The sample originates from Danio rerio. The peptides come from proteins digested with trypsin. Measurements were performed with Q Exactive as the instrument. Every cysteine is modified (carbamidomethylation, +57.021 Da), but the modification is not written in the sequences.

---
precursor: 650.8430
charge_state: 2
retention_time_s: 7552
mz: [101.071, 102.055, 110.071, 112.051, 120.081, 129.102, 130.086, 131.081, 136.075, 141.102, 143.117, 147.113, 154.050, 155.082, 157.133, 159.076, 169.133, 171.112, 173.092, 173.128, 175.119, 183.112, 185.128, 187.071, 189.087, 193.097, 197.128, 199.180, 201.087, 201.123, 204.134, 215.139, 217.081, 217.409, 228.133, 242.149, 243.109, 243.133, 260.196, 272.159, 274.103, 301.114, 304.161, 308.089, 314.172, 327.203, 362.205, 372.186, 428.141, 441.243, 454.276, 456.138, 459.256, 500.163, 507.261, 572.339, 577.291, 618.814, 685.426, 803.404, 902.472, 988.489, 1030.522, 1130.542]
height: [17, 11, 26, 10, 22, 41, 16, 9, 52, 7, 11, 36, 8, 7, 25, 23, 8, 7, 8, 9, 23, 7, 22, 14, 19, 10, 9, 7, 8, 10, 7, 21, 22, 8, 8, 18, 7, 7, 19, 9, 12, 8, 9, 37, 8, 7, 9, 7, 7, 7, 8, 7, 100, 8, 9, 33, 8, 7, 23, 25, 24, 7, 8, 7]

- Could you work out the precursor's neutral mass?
  It comes to 1299.671 Da, via (m/z − 1.00728) × 2.

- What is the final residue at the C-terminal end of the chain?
  Lysine, K.

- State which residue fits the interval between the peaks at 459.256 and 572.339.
  They sit 113.083 apart, and that matches leucine or isoleucine (L/I) (residue mass 113.084).

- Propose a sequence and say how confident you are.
  SEGENVILPGTGK
Probability correct: 0.99

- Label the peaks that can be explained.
  102.055 [Imm-E] | 129.102 [y1-H2O] | 130.086 [y1-NH3] | 147.113 [y1] | 189.087 [a2] | 204.134 [y2] | 217.081 [b2] | 274.103 [b3] | 301.114 [internal GEN] | 327.203 [internal NVI] | 362.205 [y4] | 441.243 [y5-H2O] | 459.256 [y5] | 500.163 [b5-NH3] | 572.339 [y6] | 685.426 [y7]

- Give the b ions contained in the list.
  b2 and b3.

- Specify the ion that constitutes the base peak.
  m/z 459.256 = y5; the last 5 residues (PGTGK), charge 1+.

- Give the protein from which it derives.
  Coatomer subunit delta (arcn1a, Q7ZW27), residues 242 to 254.

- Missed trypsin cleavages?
  Missed sites: 0.